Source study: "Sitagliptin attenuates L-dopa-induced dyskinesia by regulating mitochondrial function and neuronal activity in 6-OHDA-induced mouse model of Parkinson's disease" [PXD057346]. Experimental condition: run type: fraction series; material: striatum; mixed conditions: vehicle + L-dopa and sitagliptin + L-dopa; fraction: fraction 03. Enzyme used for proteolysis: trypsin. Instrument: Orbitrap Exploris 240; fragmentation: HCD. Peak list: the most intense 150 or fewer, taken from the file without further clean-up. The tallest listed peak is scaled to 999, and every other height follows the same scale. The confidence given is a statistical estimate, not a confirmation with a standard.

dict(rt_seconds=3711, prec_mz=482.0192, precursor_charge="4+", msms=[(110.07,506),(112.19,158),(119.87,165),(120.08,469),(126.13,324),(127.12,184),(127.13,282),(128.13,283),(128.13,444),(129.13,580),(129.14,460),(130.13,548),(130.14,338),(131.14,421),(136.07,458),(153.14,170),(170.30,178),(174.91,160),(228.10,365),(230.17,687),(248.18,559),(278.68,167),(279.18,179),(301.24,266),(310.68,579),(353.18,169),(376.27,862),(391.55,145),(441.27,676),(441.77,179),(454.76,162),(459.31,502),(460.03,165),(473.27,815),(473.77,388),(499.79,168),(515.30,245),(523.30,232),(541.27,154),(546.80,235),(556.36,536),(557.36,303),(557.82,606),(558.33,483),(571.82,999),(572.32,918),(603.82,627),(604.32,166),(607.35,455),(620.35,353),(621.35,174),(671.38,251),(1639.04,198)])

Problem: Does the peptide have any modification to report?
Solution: Yes, specifically a TMT 6/10/11-plex tag on the N-terminus, oxidation on M3, oxidation on M11 and a TMT 6/10/11-plex tag on K12.

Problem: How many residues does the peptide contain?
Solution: 12 residues.

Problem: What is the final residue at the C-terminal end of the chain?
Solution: Lysine, written K.

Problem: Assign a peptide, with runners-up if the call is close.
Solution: [+229.1629]-VVM[+15.9949]RVDFNVPM[+15.9949]K[+229.1629]
Probability correct: 0.99

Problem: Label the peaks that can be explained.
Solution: F immonium = 120.08, reporter ion = 126.13, reporter ion = 127.12, reporter ion = 127.13, reporter ion = 128.13, reporter ion = 128.13, reporter ion = 129.13, reporter ion = 129.14, reporter ion = 130.13, reporter ion = 130.14, reporter ion = 131.14, whole tag = 230.17, y3-64^2 = 278.68, a1 = 301.24, y3^2 = 310.68, y1 = 376.27, y2-64 = 459.31, b6^2 = 473.27, b6^2+i = 473.77, y2 = 523.30, b7^2 = 546.80, y3-64 = 556.36, y3-64+i = 557.36, b8^2 = 603.82, b8^2+i = 604.32, y3 = 620.35, y3+i = 621.35

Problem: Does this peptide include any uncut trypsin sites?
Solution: The count is 1, after R4.

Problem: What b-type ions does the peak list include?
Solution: b6, b7 and b8.

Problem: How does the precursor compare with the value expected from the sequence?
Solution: Theoretical m/z 482.0243; mass error -10.5 ppm.

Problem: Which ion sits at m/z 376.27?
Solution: The signal at m/z 376.27 is annotated y1: the last residue (K), charge 1+.